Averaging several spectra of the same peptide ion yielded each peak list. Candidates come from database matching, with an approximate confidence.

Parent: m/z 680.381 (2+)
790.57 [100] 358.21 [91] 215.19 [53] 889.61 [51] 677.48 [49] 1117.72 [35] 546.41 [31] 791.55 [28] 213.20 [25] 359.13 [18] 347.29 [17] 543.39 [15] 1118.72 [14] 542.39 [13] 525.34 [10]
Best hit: LEDLVLMAQVTK
Reliability: confident
Alternative assignments: none close
PTMs: none; Elemental formula: C60H106N14O19S; Explained intensity: 91%; Stretches of unproven order: L1-E2, A8-Q9, V10-K12
Peak identities: 215.19 is a2+, 347.29 is y3+, 358.21 is b3+, 359.13 is b3+ isotope, 542.39 is a5+, 546.41 is y5+, 677.48 is y6+, 790.57 is y7+, 791.55 is y7+ isotope, 889.61 is y8+, 1117.72 is y10+, 1118.72 is y10+ isotope

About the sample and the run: The biological source of the sample is Zea mays. Spectra were acquired by HCD fragmentation. Expect fragment mass errors of up to 0.5 m/z.